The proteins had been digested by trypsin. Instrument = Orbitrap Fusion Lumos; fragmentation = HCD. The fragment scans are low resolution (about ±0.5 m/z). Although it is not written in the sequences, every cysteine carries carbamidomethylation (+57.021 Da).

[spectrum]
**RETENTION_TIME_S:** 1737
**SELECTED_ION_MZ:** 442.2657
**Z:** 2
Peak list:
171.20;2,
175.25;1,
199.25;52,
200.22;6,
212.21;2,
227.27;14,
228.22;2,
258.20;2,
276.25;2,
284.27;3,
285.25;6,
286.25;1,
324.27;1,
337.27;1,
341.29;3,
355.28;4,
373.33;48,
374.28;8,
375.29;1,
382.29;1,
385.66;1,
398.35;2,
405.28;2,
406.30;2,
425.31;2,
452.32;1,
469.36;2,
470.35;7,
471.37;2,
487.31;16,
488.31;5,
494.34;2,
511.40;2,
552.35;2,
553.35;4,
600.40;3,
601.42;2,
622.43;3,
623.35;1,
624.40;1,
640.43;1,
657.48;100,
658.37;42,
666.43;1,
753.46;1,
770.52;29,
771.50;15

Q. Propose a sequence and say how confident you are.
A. {"IIGINPEK": 0.99}

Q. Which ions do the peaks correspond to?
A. {"a2": 199.25, "b2": 227.27, "y2": 276.25, "b3": 284.27, "y3-H2O": 355.28, "y3": 373.33, "y3 M+1": 374.28, "y4-H2O": 469.36, "y4-NH3": 470.35, "y4-NH3 M+1": 471.37, "y4": 487.31, "y4 M+1": 488.31, "b5": 511.40, "y5": 600.40, "y5 M+1": 601.42, "y6": 657.48, "y6 M+1": 658.37, "y7": 770.52, "y7 M+1": 771.50}

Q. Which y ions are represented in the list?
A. y2, y3, y4, y5, y6 and y7.

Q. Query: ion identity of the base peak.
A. m/z: 657.48 | Ion: y6 | Description: the last 6 residues (GINPEK), charge 1+

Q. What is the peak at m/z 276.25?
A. m/z 276.25 corresponds to y2, i.e. the last 2 residues (EK), charge 1+.

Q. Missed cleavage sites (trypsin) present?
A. No site was missed.